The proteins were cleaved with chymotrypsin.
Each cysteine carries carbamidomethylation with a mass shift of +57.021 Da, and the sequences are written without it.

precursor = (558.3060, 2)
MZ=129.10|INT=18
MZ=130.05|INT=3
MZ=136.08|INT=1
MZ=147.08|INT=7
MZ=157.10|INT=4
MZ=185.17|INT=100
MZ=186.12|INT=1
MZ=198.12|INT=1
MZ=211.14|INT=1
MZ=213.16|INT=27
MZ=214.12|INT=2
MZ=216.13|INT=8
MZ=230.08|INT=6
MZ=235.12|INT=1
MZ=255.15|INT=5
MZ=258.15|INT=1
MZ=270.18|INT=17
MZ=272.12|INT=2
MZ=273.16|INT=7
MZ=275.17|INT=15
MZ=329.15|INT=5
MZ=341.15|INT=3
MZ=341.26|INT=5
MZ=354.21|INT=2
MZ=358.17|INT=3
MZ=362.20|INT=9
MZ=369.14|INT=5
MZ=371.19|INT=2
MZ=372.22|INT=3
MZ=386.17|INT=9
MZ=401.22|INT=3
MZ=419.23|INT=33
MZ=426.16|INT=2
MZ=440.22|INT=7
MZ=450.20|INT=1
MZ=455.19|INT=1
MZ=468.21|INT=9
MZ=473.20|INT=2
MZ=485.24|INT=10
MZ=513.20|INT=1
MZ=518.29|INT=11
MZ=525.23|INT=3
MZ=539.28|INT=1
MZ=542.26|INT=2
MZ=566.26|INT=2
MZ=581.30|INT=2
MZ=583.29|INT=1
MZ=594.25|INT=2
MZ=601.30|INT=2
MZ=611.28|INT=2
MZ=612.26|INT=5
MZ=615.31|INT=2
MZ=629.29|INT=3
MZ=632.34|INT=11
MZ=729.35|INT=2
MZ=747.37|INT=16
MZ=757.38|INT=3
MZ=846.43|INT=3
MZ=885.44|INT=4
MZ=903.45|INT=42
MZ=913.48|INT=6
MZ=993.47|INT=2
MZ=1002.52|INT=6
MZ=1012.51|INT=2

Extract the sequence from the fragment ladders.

The uncharged mass of the precursor at m/z 558.3060 (2+) is 1114.597 Da.

In the y series, reading runs from the C-terminus and begins at water plus a proton (19.018):
y1 147.08: +128.06 = Q
y2 275.17: +128.09 = K
y3 362.20: +87.03 = S
y4 419.23: +57.03 = G
y5 518.29: +99.06 = V
y6 632.34: +114.05 = N
y7 747.37: +115.03 = D
y8 846.43: +99.06 = V
y9 903.45: +57.02 = G
y10 1002.52: +99.07 = V
The gap from the last y ion to the whole peptide (MH+) is 113.08, which corresponds to L/I

Take a proton (1.007) as the start and read the b series from the N-terminus:
b2 213.16: +212.15 = a gap that may be L/I + V (this step gives no order)
b3 270.18: +57.02 = G

Result: LVGVDNVGSKQ, 1114.598 Da (calculated). The steps do not tell L from I, so the letters chosen there are not shown by the ladders.

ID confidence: high
Fragment assignments: 185.17 = a2 | 903.45 = y9 | 419.23 = y4 | 213.16 = b2 | 129.10 = int. VG-CO | 270.18 = b3 | 747.37 = y7 | 275.17 = y2 | 518.29 = y5 | 632.34 = y6 | 386.17 = int. GVDN | 362.20 = y3 | 216.13 = int. SK | 273.16 = int. GSK | 147.08 = y1 | 230.08 = int. DN | 1002.52 = y10 | 329.15 = int. VDN | 255.15 = int. GSK-H2O | 157.10 = int. VG | 885.44 = y9-H2O | 130.05 = y1-NH3 | 846.43 = y8 | 372.22 = int. VGSK | 401.22 = y4-H2O | 358.17 = int. NVGS | 272.12 = int. GVD | 214.12 = int. NV | 371.19 = int. VGVD | 615.31 = y6-NH3 | 729.35 = y7-H2O | 581.30 = b6-NH3 | 198.12 = int. SK-H2O | 258.15 = y2-NH3 | 186.12 = int. NV-CO